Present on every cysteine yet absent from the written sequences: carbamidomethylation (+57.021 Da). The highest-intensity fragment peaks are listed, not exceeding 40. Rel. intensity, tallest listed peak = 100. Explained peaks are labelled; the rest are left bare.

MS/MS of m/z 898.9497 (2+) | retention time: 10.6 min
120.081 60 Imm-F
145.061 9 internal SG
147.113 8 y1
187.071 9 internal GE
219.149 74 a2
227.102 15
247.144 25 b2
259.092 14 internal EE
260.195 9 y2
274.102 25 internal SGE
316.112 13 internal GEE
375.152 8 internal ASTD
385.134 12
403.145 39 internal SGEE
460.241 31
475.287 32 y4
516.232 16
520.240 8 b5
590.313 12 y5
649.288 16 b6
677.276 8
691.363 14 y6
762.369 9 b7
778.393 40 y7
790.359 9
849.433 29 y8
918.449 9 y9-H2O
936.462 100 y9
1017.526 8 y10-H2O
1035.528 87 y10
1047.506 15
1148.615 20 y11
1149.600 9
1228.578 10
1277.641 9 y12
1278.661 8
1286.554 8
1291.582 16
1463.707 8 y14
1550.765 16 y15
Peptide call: FVSGEEIVSASTDSQLK
Est. probability: 99%
PTMs: none | Elemental formula: C77H125N19O30 | Mass error: +0.5 ppm | Intensity explained: 82% | Bonds covered: 13 of 16 | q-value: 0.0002 | Precursor neutral mass: 1795.885 Da | Order not fixed by the main ion series: F1-V2, G4-E5, S14-Q15

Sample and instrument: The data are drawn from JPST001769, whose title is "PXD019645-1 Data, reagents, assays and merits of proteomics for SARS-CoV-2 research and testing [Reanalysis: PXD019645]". Enzyme: trypsin. Data acquired on Orbitrap Fusion Lumos.